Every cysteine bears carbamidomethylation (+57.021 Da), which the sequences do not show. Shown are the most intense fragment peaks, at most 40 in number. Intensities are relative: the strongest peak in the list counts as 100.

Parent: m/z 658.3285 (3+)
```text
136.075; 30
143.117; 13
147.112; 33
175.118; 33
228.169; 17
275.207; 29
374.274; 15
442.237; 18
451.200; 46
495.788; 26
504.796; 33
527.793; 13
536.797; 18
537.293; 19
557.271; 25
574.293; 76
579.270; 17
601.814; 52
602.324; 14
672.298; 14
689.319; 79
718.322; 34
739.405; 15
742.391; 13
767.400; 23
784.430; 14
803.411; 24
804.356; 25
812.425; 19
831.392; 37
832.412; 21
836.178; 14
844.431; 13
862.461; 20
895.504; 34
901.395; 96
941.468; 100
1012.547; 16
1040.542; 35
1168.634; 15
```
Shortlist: {"VREEM(ox)GIKLPDN(deam)GENVR": "90%"}
Modifications: oxidation on M5 and deamidation on N12
Formula: C81H137N25O30S
Backbone bonds with an ion: 7 of 16
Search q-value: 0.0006
Protein match: 2-oxoglutarate:ferredoxin oxidoreductase delta subunit (forD, A0A0K2G932)
Location: 196-212
Species: Nitrospira moscoviensis
Explained peaks:
y1+: 175.12
y8++: 451.20
b9-H2O++: 527.79
b9++: 536.80
y5-NH3+: 557.27
y5+: 574.29
y6-NH3+: 672.30
y6+: 689.32
b6+: 718.32
b7-CH4SO+: 767.40
y7+: 804.36
b7+: 831.39
y8+: 901.40

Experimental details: The biological material was derived from Nitrospira moscoviensis. The sample: run type: fraction series; strain: M-1; genome: NZ_CP011801.1; material: cells; medium: NOB mineral salts medium with nitrite; setting: membrane bioreactor, steady state; extract: soluble protein fraction, high pH reversed-phase fractionated; fraction: high pH fraction 3. The protease here was trypsin. Analysis was carried out on Q Exactive.